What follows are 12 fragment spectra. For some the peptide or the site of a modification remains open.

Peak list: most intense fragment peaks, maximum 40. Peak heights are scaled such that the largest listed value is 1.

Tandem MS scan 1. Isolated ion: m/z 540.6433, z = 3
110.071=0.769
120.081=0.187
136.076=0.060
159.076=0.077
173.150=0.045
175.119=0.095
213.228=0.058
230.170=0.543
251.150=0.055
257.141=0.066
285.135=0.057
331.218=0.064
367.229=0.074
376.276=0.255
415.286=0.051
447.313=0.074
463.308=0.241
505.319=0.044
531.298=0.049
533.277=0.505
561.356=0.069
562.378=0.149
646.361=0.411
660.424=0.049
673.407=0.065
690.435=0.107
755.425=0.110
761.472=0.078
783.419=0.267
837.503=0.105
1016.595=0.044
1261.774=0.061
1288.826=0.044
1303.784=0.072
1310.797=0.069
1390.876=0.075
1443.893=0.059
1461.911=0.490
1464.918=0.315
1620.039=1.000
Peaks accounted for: 376.276 y1 +K(+229.16), 463.308 y2 +S, 562.378 y3 +V, 690.435 y4 +Q, 837.503 y5 +F, 331.218 b1 +(+229.16)-T, 533.277 b3 +SD, 646.361 b4 +L, 783.419 b5 +H, 673.407 y4-NH3, 755.425 a5, 251.150 internal LH, 257.141 internal HF-CO, 285.135 internal HF, 110.071 imm(H), 120.081 imm(F), 230.170 cleaved tag
Match: (+229.16)-TSDLHFQVSK(+229.16) (high)

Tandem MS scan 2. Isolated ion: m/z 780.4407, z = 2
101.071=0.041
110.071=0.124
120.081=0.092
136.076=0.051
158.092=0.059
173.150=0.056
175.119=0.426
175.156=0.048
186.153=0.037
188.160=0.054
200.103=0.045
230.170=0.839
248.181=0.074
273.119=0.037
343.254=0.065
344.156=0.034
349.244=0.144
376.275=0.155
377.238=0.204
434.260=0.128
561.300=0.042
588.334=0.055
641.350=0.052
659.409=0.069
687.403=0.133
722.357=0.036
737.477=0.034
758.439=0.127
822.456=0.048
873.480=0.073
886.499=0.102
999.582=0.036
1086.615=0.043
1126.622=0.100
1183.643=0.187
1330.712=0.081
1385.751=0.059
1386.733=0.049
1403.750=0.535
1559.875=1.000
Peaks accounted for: 175.119 y1 +R, 561.300 y5, 873.480 y8 +AQL, 1126.622 y11 +PGV, 1183.643 y12 +G, 377.238 b1 +(+229.16)-F, 434.260 b2 +G, 588.334 b4 +PG, 687.403 b5 +V, 758.439 b6 +A, 886.499 b7 +Q, 999.582 b8 +L, 1086.615 b9 +S, 1385.751 b12 +IAD, 158.092 y1-NH3, 273.119 y2-NH3, 344.156 y3-NH3, 349.244 a1, 659.409 a5, 1559.875 parent, 101.071 imm(Q), 120.081 imm(F), 230.170 cleaved tag
Match: (+229.16)-FGPGVAQLSIADR (high)

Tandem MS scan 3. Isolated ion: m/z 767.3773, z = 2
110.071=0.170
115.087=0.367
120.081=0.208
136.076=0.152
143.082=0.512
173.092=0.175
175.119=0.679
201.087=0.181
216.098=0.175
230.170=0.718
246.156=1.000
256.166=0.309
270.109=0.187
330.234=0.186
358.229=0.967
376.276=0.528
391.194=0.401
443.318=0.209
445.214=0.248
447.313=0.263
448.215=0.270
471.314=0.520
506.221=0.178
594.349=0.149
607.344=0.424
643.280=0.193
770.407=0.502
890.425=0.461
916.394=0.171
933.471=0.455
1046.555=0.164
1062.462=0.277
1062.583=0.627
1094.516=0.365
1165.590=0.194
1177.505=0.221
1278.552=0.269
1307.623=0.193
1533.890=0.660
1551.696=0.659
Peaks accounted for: 376.276 y1 +K(+229.16), 447.313 y2 +A, 607.344 y3 +C(+57.02), 770.407 y4 +Y, 933.471 y5 +Y, 1046.555 y6 +L, 201.087 b2 +AE, 173.092 a2, 136.076 imm(Y), 230.170 cleaved tag
Match: AEDTALYYC(+57.02)AK(+229.16) (high)

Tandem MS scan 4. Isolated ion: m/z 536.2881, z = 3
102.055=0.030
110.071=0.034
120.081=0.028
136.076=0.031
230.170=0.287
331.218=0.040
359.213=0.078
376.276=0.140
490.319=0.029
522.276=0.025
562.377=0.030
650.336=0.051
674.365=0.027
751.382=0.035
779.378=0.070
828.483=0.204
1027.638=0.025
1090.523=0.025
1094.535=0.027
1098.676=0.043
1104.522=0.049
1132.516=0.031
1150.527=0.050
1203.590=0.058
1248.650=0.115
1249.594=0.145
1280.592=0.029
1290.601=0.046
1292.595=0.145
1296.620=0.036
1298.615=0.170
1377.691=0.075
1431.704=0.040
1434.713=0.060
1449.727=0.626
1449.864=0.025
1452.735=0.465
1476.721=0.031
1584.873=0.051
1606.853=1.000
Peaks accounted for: nothing assigned
Match: not identified

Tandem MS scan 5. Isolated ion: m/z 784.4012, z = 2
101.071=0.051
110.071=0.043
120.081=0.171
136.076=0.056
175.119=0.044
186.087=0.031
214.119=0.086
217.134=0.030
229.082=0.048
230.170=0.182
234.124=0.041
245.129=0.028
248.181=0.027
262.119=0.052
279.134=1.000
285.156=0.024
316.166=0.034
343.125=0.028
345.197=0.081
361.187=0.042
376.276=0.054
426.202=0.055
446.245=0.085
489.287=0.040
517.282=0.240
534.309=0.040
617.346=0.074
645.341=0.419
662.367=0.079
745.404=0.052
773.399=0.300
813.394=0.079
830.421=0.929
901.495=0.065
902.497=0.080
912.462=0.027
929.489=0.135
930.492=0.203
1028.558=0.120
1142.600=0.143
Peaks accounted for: 279.134 y2 +PY, 426.202 y3 +F, 345.197 b1 +(+229.16)-D, 446.245 b2 +T, 517.282 b3 +A, 645.341 b4 +Q, 773.399 b5 +Q, 830.421 b6 +G, 929.489 b7 +V, 1028.558 b8 +V, 1142.600 b9 +N, 813.394 b6-NH3, 912.462 b7-NH3, 489.287 a3, 617.346 a4, 745.404 a5, 901.495 a7, 186.087 internal QG, 214.119 internal VN, 217.134 internal FP-CO, 234.124 internal NF-CO, 245.129 internal FP, 262.119 internal NF, 285.156 internal QGV, 361.187 internal VNF, 101.071 imm(Q), 120.081 imm(F), 136.076 imm(Y), 230.170 cleaved tag
Match: (+229.16)-DTAQQGVVNFPY (high)

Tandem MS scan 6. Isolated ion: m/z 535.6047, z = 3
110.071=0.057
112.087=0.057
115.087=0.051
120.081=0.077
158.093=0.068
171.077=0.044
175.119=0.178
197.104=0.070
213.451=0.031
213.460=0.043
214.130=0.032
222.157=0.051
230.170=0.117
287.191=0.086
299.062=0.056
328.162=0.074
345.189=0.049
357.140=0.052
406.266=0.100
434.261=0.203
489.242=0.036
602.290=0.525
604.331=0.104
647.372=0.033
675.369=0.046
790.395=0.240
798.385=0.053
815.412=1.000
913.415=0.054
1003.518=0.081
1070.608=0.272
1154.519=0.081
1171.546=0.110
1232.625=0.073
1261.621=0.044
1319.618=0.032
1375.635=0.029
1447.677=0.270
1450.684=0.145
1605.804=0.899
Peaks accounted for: 175.119 y1 +R, 345.189 y3 +P(+15.99)G, 489.242 y5 +GS, 602.290 y6 +P(+15.99), 815.412 y8 +GR, 1171.546 y12, 287.191 b1 +(+229.16)-G, 434.261 b2 +F, 604.331 b4 +P(+15.99)G, 675.369 b5 +A, 790.395 b6 +D, 1003.518 b8 +GR, 158.093 y1-NH3, 214.130 y2-H2O, 328.162 y3-NH3, 798.385 y8-NH3, 913.415 y9-NH3, 1154.519 y12-NH3, 406.266 a2, 647.372 a5, 171.077 internal P(+15.99)G, 357.140 internal P(+15.99)GAD, 112.087 imm(R-NH3), 120.081 imm(F), 230.170 cleaved tag
Match: (+229.16)-GFP(+15.99)GADGRP(+15.99)GSP(+15.99)GR (medium)

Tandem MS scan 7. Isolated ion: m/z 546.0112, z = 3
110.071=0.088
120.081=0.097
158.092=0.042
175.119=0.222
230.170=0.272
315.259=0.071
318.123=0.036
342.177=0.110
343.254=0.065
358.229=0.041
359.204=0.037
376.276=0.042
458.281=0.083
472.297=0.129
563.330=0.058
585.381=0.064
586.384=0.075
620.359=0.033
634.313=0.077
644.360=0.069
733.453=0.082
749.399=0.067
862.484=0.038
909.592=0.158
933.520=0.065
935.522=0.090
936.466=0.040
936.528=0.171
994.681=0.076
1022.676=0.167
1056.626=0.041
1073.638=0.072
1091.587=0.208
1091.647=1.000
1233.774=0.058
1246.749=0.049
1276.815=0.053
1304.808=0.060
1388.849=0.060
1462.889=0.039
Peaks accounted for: 358.229 b2 +(+229.16)-GA, 909.592 b5 +PPK(+229.16), 1022.676 b6 +I, 1233.774 b9 +PGG, 1304.808 b10 +A, 994.681 a6, 1276.815 a10, 230.170 cleaved tag
Match: (+229.16)-GAPPK(+229.16)IPGGATLV (medium)

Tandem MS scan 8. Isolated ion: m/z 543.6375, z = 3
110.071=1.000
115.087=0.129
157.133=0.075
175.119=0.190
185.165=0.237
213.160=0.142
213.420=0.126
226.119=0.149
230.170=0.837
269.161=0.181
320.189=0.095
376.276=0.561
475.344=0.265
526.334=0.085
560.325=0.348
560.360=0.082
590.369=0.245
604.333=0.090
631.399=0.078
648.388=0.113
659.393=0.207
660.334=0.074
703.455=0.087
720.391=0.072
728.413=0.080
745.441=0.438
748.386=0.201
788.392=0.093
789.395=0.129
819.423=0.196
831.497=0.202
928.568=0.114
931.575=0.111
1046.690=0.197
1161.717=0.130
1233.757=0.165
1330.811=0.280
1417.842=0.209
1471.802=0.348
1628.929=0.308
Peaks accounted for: 376.276 y1 +K(+229.16), 475.344 y2 +V, 590.369 y3 +D, 703.455 y4 +L, 660.334 b4, 788.392 b5 +Q, 110.071 imm(H), 230.170 cleaved tag, 789.395 b5 13C
Match: (+229.16)-QNMGQHLDVK(+229.16) via the M+1 peak (high)

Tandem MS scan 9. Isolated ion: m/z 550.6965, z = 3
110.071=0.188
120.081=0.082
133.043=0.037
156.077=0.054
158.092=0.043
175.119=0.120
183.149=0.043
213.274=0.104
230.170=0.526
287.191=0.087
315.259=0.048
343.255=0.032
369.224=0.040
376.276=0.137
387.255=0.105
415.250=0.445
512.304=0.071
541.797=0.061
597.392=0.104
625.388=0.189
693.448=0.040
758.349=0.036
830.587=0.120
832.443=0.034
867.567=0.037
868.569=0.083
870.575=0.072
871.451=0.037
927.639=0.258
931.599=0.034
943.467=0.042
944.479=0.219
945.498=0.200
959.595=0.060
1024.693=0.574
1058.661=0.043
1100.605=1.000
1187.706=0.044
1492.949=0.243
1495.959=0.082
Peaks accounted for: 376.276 y1 +K(+229.16), 830.587 y3 +PK(+229.16), 927.639 y4 +P, 1024.693 y5 +P, 287.191 b1 +(+229.16)-G, 415.250 b2 +Q, 512.304 b3 +P, 625.388 b4 +L, 387.255 a2, 597.392 a4, 230.170 cleaved tag
Match: (+229.16)-GQPLPPPK(+229.16)K(+229.16) via the M+1 peak (high)

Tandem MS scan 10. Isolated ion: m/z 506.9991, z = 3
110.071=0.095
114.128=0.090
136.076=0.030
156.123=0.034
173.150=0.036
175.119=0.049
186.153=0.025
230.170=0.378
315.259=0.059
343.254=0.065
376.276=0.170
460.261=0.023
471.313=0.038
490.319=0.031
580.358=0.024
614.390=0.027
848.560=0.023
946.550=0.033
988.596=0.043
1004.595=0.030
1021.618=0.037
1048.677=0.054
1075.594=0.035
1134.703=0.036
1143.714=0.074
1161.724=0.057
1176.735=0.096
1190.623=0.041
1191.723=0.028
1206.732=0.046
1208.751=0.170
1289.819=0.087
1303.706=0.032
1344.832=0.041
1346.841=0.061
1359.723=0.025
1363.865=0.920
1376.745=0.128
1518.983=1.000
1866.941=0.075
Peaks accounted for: 376.276 y1 +K(+229.16), 848.560 y3 +K(+229.16)D, 1048.677 y5 +SI, 1176.735 y6 +Q, 343.254 b1 +(+229.16)-I, 471.313 b2 +Q, 1143.714 b6, 580.358 y6-NH3(2+), 315.259 a1, 1518.983 parent, 230.170 cleaved tag
Match: (+229.16)-IQSIK(+229.16)DK(+229.16) (low)

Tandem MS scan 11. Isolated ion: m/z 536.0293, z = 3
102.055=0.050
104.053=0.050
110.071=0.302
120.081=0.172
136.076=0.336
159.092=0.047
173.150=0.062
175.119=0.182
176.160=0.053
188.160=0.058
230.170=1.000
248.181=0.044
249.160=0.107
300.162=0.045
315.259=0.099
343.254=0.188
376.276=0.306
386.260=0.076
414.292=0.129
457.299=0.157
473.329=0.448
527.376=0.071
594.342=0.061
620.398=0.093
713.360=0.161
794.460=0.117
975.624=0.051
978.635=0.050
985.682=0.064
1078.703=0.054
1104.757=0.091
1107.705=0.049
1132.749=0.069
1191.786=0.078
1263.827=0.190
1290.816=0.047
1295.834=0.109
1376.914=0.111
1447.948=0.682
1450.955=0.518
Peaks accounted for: 376.276 y1 +K(+229.16), 473.329 y2 +P, 620.398 y3 +F, 1078.703 y5 +TK(+229.16), 1191.786 y6 +L, 343.254 b1 +(+229.16)-L, 414.292 b2 +A, 527.376 b3 +L, 985.682 b5 +TK(+229.16), 1132.749 b6 +F, 315.259 a1, 1104.757 a6, 120.081 imm(F), 230.170 cleaved tag
Match: (+229.16)-LALTK(+229.16)FPK(+229.16) via the M+1 peak (high)

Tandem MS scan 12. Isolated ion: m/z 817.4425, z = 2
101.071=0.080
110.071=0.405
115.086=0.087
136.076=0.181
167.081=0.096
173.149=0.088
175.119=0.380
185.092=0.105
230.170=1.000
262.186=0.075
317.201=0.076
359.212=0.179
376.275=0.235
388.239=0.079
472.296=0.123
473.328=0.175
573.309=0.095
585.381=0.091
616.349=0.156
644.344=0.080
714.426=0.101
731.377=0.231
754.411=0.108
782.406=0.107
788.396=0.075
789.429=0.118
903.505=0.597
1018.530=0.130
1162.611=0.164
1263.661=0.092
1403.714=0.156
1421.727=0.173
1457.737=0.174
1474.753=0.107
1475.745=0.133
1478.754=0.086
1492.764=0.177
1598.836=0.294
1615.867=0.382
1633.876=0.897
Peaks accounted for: 175.119 y1 +R, 903.505 y8, 1018.530 y9 +N(+0.98), 317.201 b1 +(+229.16)-S, 388.239 b2 +A, 616.349 b4 +LD, 731.377 b5 +N(+0.98), 788.396 b6 +G, 473.328 a3, 1633.876 parent, 101.071 imm(Q), 136.076 imm(Y), 230.170 cleaved tag
Match: (+229.16)-SALDN(+0.98)GPQIAYVR (high)

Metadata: Taxonomy: Homo sapiens. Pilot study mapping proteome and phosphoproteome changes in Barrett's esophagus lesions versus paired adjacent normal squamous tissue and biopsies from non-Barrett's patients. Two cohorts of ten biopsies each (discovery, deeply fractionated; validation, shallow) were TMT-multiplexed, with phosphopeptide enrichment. Proteolytic enzyme: trypsin. These spectra were measured on Q Exactive HF-X. Peaks come from MaxQuant's processed lists, in which most multiply charged fragments are given as 1+.